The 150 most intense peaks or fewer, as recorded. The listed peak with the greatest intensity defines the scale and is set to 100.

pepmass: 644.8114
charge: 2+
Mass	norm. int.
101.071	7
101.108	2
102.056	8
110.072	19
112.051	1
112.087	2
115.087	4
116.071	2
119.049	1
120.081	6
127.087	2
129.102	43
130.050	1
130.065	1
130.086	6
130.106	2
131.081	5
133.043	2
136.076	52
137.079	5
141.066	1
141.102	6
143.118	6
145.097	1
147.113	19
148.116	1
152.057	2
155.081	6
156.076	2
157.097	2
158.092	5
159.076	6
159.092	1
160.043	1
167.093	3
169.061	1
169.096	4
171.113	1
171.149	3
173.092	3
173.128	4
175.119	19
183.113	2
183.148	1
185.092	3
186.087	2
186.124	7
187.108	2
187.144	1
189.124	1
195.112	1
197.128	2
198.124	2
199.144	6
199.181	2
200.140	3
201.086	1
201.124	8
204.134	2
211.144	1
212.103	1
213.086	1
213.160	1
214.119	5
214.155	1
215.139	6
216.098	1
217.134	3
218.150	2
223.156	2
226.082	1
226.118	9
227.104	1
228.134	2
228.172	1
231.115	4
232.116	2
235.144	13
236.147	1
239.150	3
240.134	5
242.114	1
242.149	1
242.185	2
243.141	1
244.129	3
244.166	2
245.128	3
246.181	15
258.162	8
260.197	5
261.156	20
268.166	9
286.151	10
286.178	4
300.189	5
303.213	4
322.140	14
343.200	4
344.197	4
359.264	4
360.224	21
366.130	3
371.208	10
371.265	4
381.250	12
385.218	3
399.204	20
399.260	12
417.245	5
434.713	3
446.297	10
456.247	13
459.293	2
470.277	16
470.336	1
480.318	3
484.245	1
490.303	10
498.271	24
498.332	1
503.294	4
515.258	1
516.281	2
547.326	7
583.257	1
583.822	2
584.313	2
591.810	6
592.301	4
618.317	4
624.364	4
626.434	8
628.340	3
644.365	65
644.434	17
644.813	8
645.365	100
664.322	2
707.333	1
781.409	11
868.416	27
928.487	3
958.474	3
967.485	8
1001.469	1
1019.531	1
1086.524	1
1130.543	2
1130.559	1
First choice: SAYVSYDAEKR [99%]
Mods: none
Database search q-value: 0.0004
Source protein: Transmembrane protein 106B (Tmem106b, Q80X71)
Organism: Mus musculus
Observed mass: 1287.608 Da
Order taken from the database: S1-A2, S5-Y6, A8-E9
Peak annotations:
101.108: imm K
102.056: imm E
112.087: imm R-NH3
131.081: a2
136.076: imm Y
137.079: imm Y 13C
141.066: b2-H2O
158.092: y1-NH3
159.076: b2
175.119: y1
303.213: y2
322.140: b3
366.130: internal SYD
434.713: y7++
484.245: y8++
503.294: y4
618.317: y5
644.813: prec++
868.416: y7
967.485: y8
1130.543: y9

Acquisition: The sample was obtained from Mus musculus. The proteins were cleaved with trypsin. MS instrument: timsTOF. Note that fragments of known charge are reported as if singly charged.